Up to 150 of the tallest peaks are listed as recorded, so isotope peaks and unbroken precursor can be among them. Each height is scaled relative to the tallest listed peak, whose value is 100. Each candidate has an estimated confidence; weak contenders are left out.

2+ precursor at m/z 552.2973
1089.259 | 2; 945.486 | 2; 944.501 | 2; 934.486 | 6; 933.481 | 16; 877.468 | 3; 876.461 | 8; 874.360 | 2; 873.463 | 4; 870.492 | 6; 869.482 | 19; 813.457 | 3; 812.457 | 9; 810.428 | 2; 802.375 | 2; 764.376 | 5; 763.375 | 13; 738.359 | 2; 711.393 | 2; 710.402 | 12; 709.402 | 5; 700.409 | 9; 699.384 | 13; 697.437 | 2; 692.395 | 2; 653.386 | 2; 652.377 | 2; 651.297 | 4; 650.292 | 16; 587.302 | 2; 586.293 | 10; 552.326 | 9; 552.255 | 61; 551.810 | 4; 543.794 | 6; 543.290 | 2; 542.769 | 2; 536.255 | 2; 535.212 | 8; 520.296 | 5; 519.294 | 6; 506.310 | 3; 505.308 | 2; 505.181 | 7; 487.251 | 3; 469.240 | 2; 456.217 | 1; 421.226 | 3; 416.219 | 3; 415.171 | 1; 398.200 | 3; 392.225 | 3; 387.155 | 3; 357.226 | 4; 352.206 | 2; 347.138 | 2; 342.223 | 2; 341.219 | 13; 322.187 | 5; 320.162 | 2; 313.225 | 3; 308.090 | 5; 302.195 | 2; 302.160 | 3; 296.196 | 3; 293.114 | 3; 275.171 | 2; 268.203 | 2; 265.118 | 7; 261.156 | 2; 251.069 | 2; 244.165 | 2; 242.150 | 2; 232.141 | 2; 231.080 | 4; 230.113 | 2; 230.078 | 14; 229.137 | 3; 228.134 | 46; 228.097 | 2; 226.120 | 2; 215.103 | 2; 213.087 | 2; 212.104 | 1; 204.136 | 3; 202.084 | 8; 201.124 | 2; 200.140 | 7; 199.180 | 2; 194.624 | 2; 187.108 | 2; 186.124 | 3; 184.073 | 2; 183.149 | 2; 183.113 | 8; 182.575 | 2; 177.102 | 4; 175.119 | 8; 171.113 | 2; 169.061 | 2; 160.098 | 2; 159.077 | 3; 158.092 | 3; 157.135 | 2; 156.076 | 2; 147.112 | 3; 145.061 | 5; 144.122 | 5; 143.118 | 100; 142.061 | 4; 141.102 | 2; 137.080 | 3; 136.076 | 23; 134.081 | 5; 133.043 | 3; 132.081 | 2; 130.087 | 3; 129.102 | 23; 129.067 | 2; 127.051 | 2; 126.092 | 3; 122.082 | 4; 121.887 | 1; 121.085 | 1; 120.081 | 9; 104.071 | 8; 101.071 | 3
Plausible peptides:
  [Carbamidomethyl]-IGLINDM[Oxidation]VR 0.85
  something unlisted 0.15
Chemical formula: C46H82N14O15S | Theoretical neutral mass: 1102.5805 Da | Mass error: -0.4 ppm | Intensity explained: 47% | Backbone bonds with an ion: 7 of 8 | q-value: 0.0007 | Organism: Homo sapiens | Observed mass: 1102.580 Da | Stretches of unproven order: M7-V8
Matched peaks:
- 143.12: a1
- 228.13: b2
- 869.48: y8-CH4SO
- 650.29: y5
- 933.48: y8
- 230.08: int ND
- 763.38: y6
- 341.22: b3
- 699.38: y6-CH4SO
- 586.29: y5-CH4SO
- 175.12: y1
- 876.46: y7
- 202.08: int ND-CO
- 200.14: a2
- 934.49: y8+i
- 870.49: y8-CH4SO+i
- 520.30: prec-CH4SO^2
- 764.38: y6+i
- 144.12: a1+i
- 231.08: int ND+i
- 651.30: y5+i
- 357.23: y3-CH4SO
- 229.14: b2+i
- 421.23: y3
- 877.47: y7+i
- 158.09: y1-NH3
- 313.23: a3
- 536.26: y4
- 171.11: b1
- 587.30: y5-CH4SO+i
- 342.22: b3+i
- 543.29: prec-H2O^2

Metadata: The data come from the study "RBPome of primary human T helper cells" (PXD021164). Organism: Homo sapiens. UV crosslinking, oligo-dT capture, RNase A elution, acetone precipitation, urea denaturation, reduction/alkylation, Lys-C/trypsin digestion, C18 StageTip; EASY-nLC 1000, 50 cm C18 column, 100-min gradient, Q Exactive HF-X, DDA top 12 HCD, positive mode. Experimental condition: material: CD4+ T helper cells (TH0 culture); treatment: UV crosslinking; extract: oligo-dT RNA interactome capture eluate, RNase treated. Proteolysis was carried out with trypsin. Fragmentation method: HCD.